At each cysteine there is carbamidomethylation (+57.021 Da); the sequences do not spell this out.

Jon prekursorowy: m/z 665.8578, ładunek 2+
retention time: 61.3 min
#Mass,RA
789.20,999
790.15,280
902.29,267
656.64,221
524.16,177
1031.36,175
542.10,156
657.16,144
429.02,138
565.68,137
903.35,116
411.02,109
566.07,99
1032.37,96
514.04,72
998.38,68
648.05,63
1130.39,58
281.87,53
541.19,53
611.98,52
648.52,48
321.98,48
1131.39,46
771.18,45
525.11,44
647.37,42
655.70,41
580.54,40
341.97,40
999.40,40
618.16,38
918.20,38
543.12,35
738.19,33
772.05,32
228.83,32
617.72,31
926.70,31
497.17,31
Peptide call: LSVELPTDEVTK, 90%
Modified residues: none | Chemical formula: C58H99N13O22 | Error: -1.3 ppm | Matched intensity: 73% | Neutral mass: 1329.701 Da | Order taken from the database: L1-S2, P6-K12
Assignments: 281.87 -> b3-H2O, 411.02 -> b4-H2O, 429.02 -> b4, 524.16 -> b5-H2O, 542.10 -> b5, 543.12 -> b5 M+1, 565.68 -> y10^2, 656.64 -> p-H2O^2, 771.18 -> y7-H2O, 789.20 -> y7, 790.15 -> y7 M+1, 902.29 -> y8, 903.35 -> y8 M+1, 1031.36 -> y9, 1032.37 -> y9 M+1, 1130.39 -> y10, 1131.39 -> y10 M+1

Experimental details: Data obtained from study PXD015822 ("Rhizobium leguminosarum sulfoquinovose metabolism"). Organism(s): Rhizobium cf. leguminosarum. The sample: material: whole cell lysate; treatment: sulfoquinovose. Enzymatic digestion was performed using trypsin. Fragmentation: CID; instrument: LTQ Orbitrap Elite. Fragments were measured at unit resolution, so match them within 0.5 m/z.